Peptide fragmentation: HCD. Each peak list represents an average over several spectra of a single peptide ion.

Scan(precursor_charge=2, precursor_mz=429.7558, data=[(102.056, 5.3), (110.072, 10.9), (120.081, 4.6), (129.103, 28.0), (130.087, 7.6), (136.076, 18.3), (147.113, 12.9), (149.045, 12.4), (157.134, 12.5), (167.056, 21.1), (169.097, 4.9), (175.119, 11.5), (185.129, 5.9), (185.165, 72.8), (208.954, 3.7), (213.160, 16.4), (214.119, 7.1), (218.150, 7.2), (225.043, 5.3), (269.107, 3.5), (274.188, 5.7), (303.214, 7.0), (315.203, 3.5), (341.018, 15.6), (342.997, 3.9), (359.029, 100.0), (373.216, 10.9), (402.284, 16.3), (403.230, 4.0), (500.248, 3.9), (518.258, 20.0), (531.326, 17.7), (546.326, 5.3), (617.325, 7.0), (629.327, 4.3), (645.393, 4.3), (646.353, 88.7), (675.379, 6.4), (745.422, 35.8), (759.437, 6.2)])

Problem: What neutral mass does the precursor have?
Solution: The calculation (m/z − 1.00728) × 2 returns 857.497 Da.

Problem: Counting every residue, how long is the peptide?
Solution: It has 7 residues.

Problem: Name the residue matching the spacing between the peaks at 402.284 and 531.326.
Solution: gap=129.042; residue=glutamate (E); residue mass=129.043

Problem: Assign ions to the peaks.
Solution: y1 +K 147.113, y2 +R 303.214, y3 +V 402.284, y4 +E 531.326, y5 +D 646.353, y6 +V 745.422, y6^2+ 373.216, b2 +IV 213.160, y1-18 129.103, y1-17 130.087, y5-17 629.327, a2 185.165, int DEVR 500.248, immonium E 102.056

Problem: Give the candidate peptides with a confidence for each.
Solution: IVDEVRK
Confidence in the match: 99%

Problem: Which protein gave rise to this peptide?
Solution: USG-1 protein (usg, P08390), residues 216 to 222.

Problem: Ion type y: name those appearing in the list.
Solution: y1, y2, y3, y4, y5 and y6.

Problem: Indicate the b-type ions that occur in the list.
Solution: b2.